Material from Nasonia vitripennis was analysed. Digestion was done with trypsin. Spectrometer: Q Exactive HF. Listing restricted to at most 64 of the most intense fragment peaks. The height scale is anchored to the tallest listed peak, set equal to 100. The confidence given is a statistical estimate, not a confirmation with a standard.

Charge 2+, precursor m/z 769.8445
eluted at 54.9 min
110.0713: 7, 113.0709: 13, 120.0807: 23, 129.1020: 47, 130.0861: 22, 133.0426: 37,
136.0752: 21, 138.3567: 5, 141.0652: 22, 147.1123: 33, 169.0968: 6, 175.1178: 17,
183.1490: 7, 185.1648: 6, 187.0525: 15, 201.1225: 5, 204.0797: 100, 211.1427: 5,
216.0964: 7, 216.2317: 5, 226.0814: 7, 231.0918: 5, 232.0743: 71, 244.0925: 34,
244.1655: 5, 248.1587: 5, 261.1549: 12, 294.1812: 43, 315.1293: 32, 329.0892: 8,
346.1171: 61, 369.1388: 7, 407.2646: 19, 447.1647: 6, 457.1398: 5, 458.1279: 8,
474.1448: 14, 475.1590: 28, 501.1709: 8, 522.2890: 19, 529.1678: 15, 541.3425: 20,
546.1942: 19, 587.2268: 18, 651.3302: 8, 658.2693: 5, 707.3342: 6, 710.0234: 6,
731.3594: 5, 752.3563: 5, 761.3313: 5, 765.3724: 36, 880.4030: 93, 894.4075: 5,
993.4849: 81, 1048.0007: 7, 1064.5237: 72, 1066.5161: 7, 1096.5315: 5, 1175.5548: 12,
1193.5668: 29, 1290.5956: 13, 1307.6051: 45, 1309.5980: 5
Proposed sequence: C(+57.02)ANEAIDNEDIFK
Confidence in the match: 0.99
Modifications: carbamidomethylation on C1; Elemental formula: C64H99N17O25S; Theoretical neutral mass: 1537.6719 Da; Mass error: +1.7 ppm; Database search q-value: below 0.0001; Protein match: 6-phosphogluconolactonase (100119366, A0A7M7G857); Residues: 25-37; Neutral mass: 1537.674 Da; Order not shown by the fragments: C1-A2
Assignments: F immonium (120.0807), y1-H2O (129.1020), y1-NH3 (130.0861), a1 (133.0426), y1 (147.1123), a2 (204.0797), int NE-CO (216.0964), int NE-H2O (226.0814), b2 (232.0743), int NE (244.0925), y2 (294.1812), int ANE (315.1293), b3-NH3 (329.0892), b3 (346.1171), y3 (407.2646), a4 (447.1647), b4-NH3 (458.1279), int DNED (474.1448), b4 (475.1590), y4 (522.2890), b5-NH3 (529.1678), b5 (546.1942), y5 (651.3302), prec-NH3++ (761.3313), y6 (765.3724), y7 (880.4030), y8 (993.4849), y9 (1064.5237), y10-H2O (1175.5548), y10 (1193.5668), y11 (1307.6051)